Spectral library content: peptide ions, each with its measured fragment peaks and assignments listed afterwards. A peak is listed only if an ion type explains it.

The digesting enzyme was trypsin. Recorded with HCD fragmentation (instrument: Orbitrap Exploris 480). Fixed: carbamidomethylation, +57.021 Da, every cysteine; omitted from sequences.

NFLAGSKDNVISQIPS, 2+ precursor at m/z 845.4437
(120.081 3%) <immonium F>
(203.102 100%) <y2>
(216.098 14%) <int SQ>
(234.123 19%) <a2>
(262.118 16%) <b2>
(311.171 3%) <int ISQ-H2O>
(316.186 6%) <y3>
(329.181 8%) <int ISQ>
(375.202 27%) <b3>
(446.240 5%) <b4>
(474.231 2%) <b9^2>
(523.766 9%) <b10^2>
(580.307 5%) <b11^2>
(744.395 3%) <b14^2>
(833.416 3%) <b8>
(947.457 10%) <b9>
(1018.530 2%) <a10>
(1028.513 2%) <b10-H2O>
(1029.505 4%) <b10-NH3>
(1046.525 33%) <b10>
(1159.610 9%) <b11>
(1228.625 7%) <b12-H2O>
(1246.635 4%) <b12>
(1356.689 3%) <b13-H2O>
(1357.679 4%) <b13-NH3>
(1374.697 13%) <b13>
(1470.763 3%) <b14-NH3>
(1487.788 8%) <b14>
Confidence in the match: 99%

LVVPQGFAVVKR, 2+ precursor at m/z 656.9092
(120.081 14%) <immonium F>
(158.092 3%) <y1-NH3>
(175.119 13%) <y1>
(185.165 35%) <a2>
(198.124 4%) <int PQ-CO>
(213.160 65%) <b2>
(226.118 17%) <int PQ>
(283.140 4%) <int PQG>
(312.228 5%) <b3>
(430.207 3%) <int PQGF>
(444.260 5%) <y8-NH3^2>
(452.771 8%) <y8^2>
(501.298 97%) <y9^2>
(550.834 14%) <y10^2>
(572.387 6%) <y5>
(719.457 4%) <y6>
(776.477 33%) <y7>
(904.536 15%) <y8>
(984.565 4%) <y9-NH3>
(1001.588 100%) <y9>
(1100.655 9%) <y10>
Confidence in the match: 99%